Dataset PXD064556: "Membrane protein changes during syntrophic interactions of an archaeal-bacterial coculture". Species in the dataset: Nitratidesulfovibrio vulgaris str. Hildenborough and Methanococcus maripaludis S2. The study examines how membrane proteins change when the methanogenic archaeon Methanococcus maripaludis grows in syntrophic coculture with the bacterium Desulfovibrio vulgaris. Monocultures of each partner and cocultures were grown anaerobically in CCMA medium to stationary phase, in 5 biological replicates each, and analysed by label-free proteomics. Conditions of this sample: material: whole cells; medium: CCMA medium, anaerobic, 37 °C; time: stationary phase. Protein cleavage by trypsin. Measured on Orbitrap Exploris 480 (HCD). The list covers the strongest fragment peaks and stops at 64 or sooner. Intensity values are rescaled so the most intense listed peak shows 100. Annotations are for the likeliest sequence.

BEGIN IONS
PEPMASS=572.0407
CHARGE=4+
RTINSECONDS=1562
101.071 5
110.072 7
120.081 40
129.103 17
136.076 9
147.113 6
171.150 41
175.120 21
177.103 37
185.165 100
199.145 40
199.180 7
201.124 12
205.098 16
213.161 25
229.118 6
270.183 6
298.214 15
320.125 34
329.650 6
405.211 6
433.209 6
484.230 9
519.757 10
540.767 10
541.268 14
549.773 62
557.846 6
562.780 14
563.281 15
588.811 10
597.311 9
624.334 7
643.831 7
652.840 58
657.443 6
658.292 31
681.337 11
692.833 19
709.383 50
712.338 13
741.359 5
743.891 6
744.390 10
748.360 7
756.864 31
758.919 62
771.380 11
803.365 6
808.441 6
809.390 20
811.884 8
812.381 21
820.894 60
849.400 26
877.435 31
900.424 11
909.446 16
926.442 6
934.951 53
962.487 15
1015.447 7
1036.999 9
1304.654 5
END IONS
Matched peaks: 101.07 is imm(Q); 110.07 is imm(H); 120.08 is imm(F); 175.12 is y1; 177.10 is internal-GF-CO; 185.17 is a2; 201.12 is internal-LS; 205.10 is internal-GF; 213.16 is b2; 229.12 is internal-DI; 270.18 is b3; 320.13 is internal-GFD; 329.65 is y6²⁺; 433.21 is internal-IGFD; 484.23 is y4; 658.29 is y6; 692.83 is y12²⁺; 756.86 is y13²⁺; 771.38 is y7; 811.88 is y14-H2O²⁺; 812.38 is y14-NH3²⁺; 820.89 is y14²⁺; 877.44 is y15²⁺; 900.42 is y8; 926.44 is y16-NH3²⁺; 934.95 is y16²⁺; 1015.45 is y9; 1037.00 is y18²⁺
Proposed peptide: VIGFDIQQNRVDELSSGHDR
Estimated confidence: 99%
Runners-up: nothing close
PTMs: none | Chemical formula: C96H153N31O34 | Calculated mass: 2284.1196 Da | Intensity explained: 50% | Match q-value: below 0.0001 | Protein: UDP-glucose/GDP-mannose dehydrogenase family protein (DVU_3176, Q725J7) | Protein positions: 39-58 | Organism: Nitratidesulfovibrio vulgaris | Precursor neutral mass: 2284.134 Da